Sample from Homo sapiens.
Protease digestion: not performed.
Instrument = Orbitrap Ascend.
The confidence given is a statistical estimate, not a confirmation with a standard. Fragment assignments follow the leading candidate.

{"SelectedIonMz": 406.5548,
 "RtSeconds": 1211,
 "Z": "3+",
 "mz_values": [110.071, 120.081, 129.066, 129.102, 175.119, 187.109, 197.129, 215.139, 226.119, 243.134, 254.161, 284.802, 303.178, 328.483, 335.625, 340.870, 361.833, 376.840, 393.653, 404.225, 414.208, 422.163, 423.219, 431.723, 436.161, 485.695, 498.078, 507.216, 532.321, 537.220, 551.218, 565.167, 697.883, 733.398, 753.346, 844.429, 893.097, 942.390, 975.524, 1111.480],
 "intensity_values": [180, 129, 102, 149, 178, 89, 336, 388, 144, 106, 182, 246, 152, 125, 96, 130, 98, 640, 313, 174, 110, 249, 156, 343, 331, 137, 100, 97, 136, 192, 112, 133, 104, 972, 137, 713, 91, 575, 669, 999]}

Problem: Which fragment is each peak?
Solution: [(175.119, "y1"), (303.178, "y2"), (404.225, "y3"), (532.321, "y4"), (733.398, "y6"), (431.723, "y7^2"), (975.524, "y8"), (243.134, "b2"), (844.429, "y7-H2O"), (215.139, "a2")]

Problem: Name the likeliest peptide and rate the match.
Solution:
1) EILESNKTQR: 99%

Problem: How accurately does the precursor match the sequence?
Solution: The calculated value is m/z 406.5543, and the resulting error is +1.2 ppm.